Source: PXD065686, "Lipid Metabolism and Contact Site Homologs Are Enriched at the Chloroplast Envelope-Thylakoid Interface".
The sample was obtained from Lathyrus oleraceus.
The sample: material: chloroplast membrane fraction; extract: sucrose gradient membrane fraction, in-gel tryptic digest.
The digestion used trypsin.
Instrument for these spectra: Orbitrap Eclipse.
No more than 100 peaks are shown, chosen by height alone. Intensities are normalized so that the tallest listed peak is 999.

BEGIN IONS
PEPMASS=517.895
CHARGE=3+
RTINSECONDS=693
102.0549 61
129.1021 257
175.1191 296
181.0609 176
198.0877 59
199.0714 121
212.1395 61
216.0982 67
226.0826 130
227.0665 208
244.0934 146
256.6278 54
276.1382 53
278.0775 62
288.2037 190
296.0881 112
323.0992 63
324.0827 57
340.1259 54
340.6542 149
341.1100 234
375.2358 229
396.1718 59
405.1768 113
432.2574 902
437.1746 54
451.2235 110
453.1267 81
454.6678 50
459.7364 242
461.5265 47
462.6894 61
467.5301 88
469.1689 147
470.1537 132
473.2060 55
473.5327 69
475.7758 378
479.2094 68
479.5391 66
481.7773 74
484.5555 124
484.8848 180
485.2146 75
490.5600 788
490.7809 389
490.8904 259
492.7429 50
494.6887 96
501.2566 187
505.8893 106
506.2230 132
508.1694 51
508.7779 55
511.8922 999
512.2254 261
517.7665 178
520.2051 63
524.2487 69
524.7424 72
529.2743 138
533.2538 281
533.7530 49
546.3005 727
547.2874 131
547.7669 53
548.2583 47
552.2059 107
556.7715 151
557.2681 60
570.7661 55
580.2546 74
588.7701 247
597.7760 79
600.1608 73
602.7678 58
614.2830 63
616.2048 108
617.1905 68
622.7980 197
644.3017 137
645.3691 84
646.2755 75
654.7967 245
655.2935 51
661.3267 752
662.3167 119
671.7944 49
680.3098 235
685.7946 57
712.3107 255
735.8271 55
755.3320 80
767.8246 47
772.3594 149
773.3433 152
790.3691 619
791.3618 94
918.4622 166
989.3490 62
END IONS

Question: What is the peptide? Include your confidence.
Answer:
- QDNEM[Oxidation]KEDNGSIR (99%)

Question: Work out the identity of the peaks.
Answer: 102.0549: imm E, 175.1191: y1, 216.0982: a2, 226.0826: b2-H2O, 227.0665: b2-NH3, 244.0934: b2, 276.1382: internal M[Oxidation]K, 288.2037: y2, 340.1259: b3-H2O, 341.1100: b3-NH3, 375.2358: y3, 432.2574: y4, 437.1746: b7-H2O^2+, 451.2235: y8-NH3^2+, 459.7364: y8^2+, 469.1689: b4-H2O, 470.1537: b4-NH3, 494.6887: b8-H2O^2+, 501.2566: y9-CH4SO^2+, 511.8922: p-H2O^3+, 512.2254: p-H2O^3+ M+1, 520.2051: internal M[Oxidation]KED, 524.2487: y9-H2O^2+, 524.7424: y9-NH3^2+, 529.2743: y5-NH3, 533.2538: y9^2+, 533.7530: y9^2+ M+1, 546.3005: y5, 552.2059: b9-NH3^2+, 588.7701: y10-H2O^2+, 597.7760: y10^2+, 616.2048: b5-H2O, 617.1905: b5-NH3, 622.7980: y11-CH4SO^2+, 644.3017: y6-NH3, 654.7967: y11^2+, 655.2935: y11^2+ M+1, 661.3267: y6, 680.3098: y12-CH4SO^2+, 712.3107: y12^2+, 772.3594: y7-H2O, 773.3433: y7-NH3, 790.3691: y7, 918.4622: y8, 989.3490: b8-NH3

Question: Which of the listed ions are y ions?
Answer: y1, y2, y3, y4, y5, y6, y7, y8, y9, y10, y11 and y12.

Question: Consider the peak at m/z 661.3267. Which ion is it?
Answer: m/z 661.3267 is due to y6, that is, the last 6 residues (DNGSIR), charge 1+.